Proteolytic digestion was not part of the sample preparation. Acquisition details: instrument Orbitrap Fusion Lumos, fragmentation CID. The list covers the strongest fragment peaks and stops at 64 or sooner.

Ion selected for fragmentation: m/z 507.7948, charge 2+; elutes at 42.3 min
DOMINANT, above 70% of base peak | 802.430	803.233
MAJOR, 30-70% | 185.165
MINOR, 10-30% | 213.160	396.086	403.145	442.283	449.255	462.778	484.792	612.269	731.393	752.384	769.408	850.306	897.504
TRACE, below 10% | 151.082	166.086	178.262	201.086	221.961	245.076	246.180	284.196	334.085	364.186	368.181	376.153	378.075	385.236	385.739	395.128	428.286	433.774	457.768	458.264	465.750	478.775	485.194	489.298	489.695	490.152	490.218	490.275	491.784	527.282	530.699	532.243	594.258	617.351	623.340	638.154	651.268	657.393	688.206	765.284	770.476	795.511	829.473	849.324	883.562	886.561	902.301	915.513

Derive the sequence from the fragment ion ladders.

The neutral mass calculated from the precursor m/z 507.7948 and charge 2+ is 1013.575 Da.

y-ion ladder, read starting at the C-terminus, from H2O plus a proton (19.018):
y2 246.180: +227.162 = a gap that may be K + V (this step gives no order)
y(n) 617.351: +371.171 = an unassigned stretch
y(n) 731.393: +114.042 = N
y(n) 802.430: +71.037 = A
y(n) 915.513: +113.083 = L/I
Mass difference, last y ion to MH+: 99.07 = V

Take a proton (1.007) as the start and read the b series from the N-terminus:
b2 213.160: +212.153 = a gap that may be L/I + V (this step gives no order)
b3 284.196: +71.036 = A
b5 527.282: +243.086 = a gap that may be D + Q, or E + N, or G + W (this step gives no order)
b7 769.408: +242.126 = a gap that may be E + L/I, or K + N (this step gives no order)
b8 897.504: +128.096 = K
Between the last b ion and the whole peptide (MH+ - H2O): 99.07 = V

Joining the ladders at b 527.282 and y 617.351: 129.04 = E

Together the steps give VLANE(242.126 Da)KV, with each open stretch written as its mass. I and L are not distinguished.

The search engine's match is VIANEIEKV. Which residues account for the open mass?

242.126 Da is IE, whose residues add up to 242.127.
The whole peptide comes to 1013.576 Da, against 1013.575 measured.

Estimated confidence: firm
Fragment matches: a(2) at 185.17, b(2) at 213.16, y(2) at 246.18, b(3) at 284.20, b(8)(2+) at 449.26, y(8)(2+) at 458.26, b(5) at 527.28, y(5) at 617.35, b(6)-17 at 623.34, y(6) at 731.39, b(7)-17 at 752.38, b(7) at 769.41, y(7) at 802.43, b(8) at 897.50, y(8) at 915.51
Looks chimeric with: SADEPM(ox)TTF (2+, m/z 507.71): y(1) at 166.09, y(3) at 368.18, b(4) at 403.15, y(5) at 612.27, b(8) at 849.32